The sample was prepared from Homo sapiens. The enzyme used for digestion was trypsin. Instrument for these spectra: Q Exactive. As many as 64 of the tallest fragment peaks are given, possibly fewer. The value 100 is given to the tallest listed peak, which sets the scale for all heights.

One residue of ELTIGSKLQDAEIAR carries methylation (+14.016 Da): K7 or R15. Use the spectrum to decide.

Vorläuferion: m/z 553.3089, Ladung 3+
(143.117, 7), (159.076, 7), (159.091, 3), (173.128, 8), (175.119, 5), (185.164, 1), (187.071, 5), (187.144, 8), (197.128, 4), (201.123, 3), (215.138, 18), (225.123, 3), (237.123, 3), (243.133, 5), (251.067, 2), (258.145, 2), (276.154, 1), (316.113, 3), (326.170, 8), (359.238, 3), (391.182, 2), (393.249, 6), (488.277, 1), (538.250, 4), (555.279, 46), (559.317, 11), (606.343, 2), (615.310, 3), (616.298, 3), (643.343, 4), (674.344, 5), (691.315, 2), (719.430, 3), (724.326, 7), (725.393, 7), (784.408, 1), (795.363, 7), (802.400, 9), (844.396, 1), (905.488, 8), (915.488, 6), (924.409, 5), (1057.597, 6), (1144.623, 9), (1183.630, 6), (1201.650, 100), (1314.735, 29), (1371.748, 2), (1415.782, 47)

K7 accounts for y5 at 559.317, y7 at 802.400 and y8 at 915.488, which R15 cannot do. Answer: K7 (ELTIGSK(+14.02)LQDAEIAR).

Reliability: very likely
Labelled peaks: internal DA-CO (159.076), y1 (175.119), internal DA (187.071), a2 (215.138), b2-H2O (225.123), b2 (243.133), internal IGS (258.145), internal DAE (316.113), b3-H2O (326.170), y3 (359.238), y4 (488.277), y5 (559.317), y6 (674.344), y7 (802.400), y8 (915.488), y9 (1057.597), y10 (1144.623), y11-H2O (1183.630), y11 (1201.650), y12 (1314.735), y13 (1415.782)